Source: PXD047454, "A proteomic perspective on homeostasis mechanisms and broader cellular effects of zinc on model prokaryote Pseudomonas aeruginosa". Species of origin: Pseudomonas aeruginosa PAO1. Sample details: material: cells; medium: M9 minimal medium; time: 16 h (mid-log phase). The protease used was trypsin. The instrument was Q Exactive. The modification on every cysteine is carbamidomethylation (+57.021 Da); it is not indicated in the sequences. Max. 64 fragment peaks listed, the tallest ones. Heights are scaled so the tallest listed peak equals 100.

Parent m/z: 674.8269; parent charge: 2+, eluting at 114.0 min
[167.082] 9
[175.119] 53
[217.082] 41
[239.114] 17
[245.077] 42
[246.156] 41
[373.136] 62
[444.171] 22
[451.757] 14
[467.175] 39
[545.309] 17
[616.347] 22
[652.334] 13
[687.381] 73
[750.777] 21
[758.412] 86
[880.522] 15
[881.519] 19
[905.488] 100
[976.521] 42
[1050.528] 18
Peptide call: DEQAFAAAVAEAR (99%)
PTMs: none; Monoisotopic mass: 1347.6419 Da; Error: -2.0 ppm; Matched intensity: 78%; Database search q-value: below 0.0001; Order taken from the database: D1-E2, V9-E11
Interpreted peaks:
175.119  y1
217.082  a2
245.077  b2
246.156  y2
373.136  b3
444.171  b4
545.309  y5
616.347  y6
687.381  y7
758.412  y8
905.488  y9
976.521  y10